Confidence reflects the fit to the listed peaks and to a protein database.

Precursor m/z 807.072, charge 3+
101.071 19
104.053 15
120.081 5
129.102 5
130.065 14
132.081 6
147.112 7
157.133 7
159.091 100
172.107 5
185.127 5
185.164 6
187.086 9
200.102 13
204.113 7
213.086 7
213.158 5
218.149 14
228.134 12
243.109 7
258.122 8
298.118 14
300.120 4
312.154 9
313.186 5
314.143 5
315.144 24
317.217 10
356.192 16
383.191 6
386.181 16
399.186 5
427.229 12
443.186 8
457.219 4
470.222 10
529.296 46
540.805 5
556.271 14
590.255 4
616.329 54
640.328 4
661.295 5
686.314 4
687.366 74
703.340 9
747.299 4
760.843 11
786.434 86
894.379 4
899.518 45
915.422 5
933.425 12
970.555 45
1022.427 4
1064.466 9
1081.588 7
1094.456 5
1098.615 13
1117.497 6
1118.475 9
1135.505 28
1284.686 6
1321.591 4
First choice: INQAEFTEMAWQAIVASPDVAK
Confidence in the match: confident, 99%
Modifications: none
Chemical formula: C108H167N27O34S
Intensity explained: 89%
Backbone bonds with an ion: 18 of 21
Protein match: Clp R domain-containing protein (AXG93_2528s1600, A0A176WPN8)
Precursor neutral mass: 2418.194 Da
Order not fixed by the main ion series: I1-N2, T7-E8, P18-D19
What each peak is:
| m/z | ion |
|---|---|
| 101.071 | Imm-Q |
| 104.053 | Imm-M |
| 120.081 | Imm-F |
| 129.102 | y1-H2O |
| 147.112 | y1 |
| 157.133 | int. AI-CO |
| 159.091 | Imm-W |
| 172.107 | int. QA-CO |
| 185.127 | int. AI |
| 185.164 | int. IV-CO |
| 200.102 | int. QA |
| 213.086 | int. PD |
| 213.158 | int. IV |
| 218.149 | y2 |
| 228.134 | b2 |
| 243.109 | int. NQ |
| 258.122 | int. AW |
| 300.120 | int. SPD |
| 312.154 | int. PDV |
| 313.186 | int. QAI |
| 314.143 | int. NQA |
| 315.144 | int. WQ |
| 317.217 | y3 |
| 356.192 | b3 |
| 383.191 | int. PDVA |
| 386.181 | int. AWQ |
| 399.186 | int. SPDV |
| 427.229 | b4 |
| 443.186 | int. NQAE |
| 457.219 | int. AWQA |
| 529.296 | y5 |
| 540.805 | y11-H2O^2+ |
| 556.271 | b5 |
| 616.329 | y6 |
| 686.314 | b6-NH3 |
| 687.366 | y7 |
| 703.340 | b6 |
| 786.434 | y8 |
| 899.518 | y9 |
| 915.422 | b8-H2O |
| 933.425 | b8 |
| 970.555 | y10 |
| 1064.466 | b9 |
| 1081.588 | y11-NH3 |
| 1098.615 | y11 |
| 1117.497 | b10-H2O |
| 1118.475 | b10-NH3 |
| 1135.505 | b10 |
| 1284.686 | y12 |
| 1321.591 | b11 |

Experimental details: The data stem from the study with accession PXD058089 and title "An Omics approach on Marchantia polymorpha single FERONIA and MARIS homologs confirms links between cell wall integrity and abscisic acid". Sample organism: Marchantia polymorpha. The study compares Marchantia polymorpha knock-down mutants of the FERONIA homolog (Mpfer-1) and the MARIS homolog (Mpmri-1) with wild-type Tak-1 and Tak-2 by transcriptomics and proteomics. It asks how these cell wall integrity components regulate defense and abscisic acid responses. Sample details: run type: fraction series; material: thallus with rhizoids; pooled conditions: Tak-1, Tak-2, Mpfer-1, Mpmri-1; extract: strong cation exchange fractionation; fraction: SCX fraction 7. Peptides were produced with trypsin as the protease. Precursors were fragmented using HCD; instrument: Q Exactive Plus.